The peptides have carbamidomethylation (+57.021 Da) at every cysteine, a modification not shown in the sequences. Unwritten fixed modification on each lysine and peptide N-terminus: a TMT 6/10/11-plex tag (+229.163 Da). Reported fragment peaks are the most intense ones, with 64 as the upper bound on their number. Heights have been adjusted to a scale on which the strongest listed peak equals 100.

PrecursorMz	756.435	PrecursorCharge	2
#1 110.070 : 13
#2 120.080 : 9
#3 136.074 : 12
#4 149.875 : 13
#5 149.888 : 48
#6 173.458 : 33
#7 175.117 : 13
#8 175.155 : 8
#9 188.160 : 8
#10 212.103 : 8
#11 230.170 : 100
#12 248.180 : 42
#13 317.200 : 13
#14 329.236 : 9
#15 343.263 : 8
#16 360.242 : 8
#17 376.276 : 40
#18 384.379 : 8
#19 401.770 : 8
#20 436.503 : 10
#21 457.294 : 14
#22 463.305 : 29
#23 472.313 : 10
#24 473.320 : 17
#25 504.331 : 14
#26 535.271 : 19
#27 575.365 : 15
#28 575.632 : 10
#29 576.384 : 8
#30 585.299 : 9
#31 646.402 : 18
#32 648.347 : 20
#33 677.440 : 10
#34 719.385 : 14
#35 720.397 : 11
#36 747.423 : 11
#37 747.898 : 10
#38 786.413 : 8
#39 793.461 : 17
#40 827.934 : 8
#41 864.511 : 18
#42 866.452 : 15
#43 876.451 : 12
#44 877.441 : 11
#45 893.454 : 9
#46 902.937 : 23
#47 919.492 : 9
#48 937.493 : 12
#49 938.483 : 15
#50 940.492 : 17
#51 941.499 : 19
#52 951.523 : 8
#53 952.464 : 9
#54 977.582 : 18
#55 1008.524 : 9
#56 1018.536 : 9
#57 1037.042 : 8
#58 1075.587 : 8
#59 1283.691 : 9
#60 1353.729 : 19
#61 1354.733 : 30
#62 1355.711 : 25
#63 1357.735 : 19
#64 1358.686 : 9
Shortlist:
1. SW[Dioxidation]LAFAAQK | 90%
Mods: dioxidation on W2
Formula: C65[13C]8H112N14[15N]2O18
Calculated monoisotopic mass: 1510.8550 Da
Matched intensity: 36%
Bond coverage: 8 of 8
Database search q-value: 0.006
Observed mass: 1510.855 Da
Order taken from the database: none
Peak labels:
#1 110.070 : 13 [n/a]
#2 120.080 : 9 [imm. F]
#3 136.074 : 12 [n/a]
#4 149.875 : 13 [n/a]
#5 149.888 : 48 [n/a]
#6 173.458 : 33 [n/a]
#7 175.117 : 13 [n/a]
#8 175.155 : 8 [n/a]
#9 188.160 : 8 [n/a]
#10 212.103 : 8 [n/a]
#11 230.170 : 100 [intact tag]
#12 248.180 : 42 [n/a]
#13 317.200 : 13 [b1+]
#14 329.236 : 9 [n/a]
#15 343.263 : 8 [n/a]
#16 360.242 : 8 [n/a]
#17 376.276 : 40 [y1+]
#18 384.379 : 8 [n/a]
#19 401.770 : 8 [n/a]
#20 436.503 : 10 [n/a]
#21 457.294 : 14 [n/a]
#22 463.305 : 29 [n/a]
#23 472.313 : 10 [n/a]
#24 473.320 : 17 [n/a]
#25 504.331 : 14 [y2+]
#26 535.271 : 19 [b2+]
#27 575.365 : 15 [y3+]
#28 575.632 : 10 [n/a]
#29 576.384 : 8 [n/a]
#30 585.299 : 9 [n/a]
#31 646.402 : 18 [y4+]
#32 648.347 : 20 [b3+]
#33 677.440 : 10 [n/a]
#34 719.385 : 14 [b4+]
#35 720.397 : 11 [n/a]
#36 747.423 : 11 [precursor-H2O++]
#37 747.898 : 10 [n/a]
#38 786.413 : 8 [n/a]
#39 793.461 : 17 [y5+]
#40 827.934 : 8 [n/a]
#41 864.511 : 18 [y6+]
#42 866.452 : 15 [b5+]
#43 876.451 : 12 [n/a]
#44 877.441 : 11 [n/a]
#45 893.454 : 9 [n/a]
#46 902.937 : 23 [n/a]
#47 919.492 : 9 [b6-H2O+]
#48 937.493 : 12 [b6+]
#49 938.483 : 15 [n/a]
#50 940.492 : 17 [n/a]
#51 941.499 : 19 [n/a]
#52 951.523 : 8 [n/a]
#53 952.464 : 9 [n/a]
#54 977.582 : 18 [y7+]
#55 1008.524 : 9 [b7+]
#56 1018.536 : 9 [n/a]
#57 1037.042 : 8 [n/a]
#58 1075.587 : 8 [n/a]
#59 1283.691 : 9 [n/a]
#60 1353.729 : 19 [n/a]
#61 1354.733 : 30 [n/a]
#62 1355.711 : 25 [n/a]
#63 1357.735 : 19 [n/a]
#64 1358.686 : 9 [n/a]

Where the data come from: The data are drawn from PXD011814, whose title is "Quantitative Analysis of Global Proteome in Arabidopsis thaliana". Origin (species): Arabidopsis thaliana. Sample conditions: material: seedling. Digestion enzyme: trypsin. MS2 spectra: HCD, acquired on Q Exactive.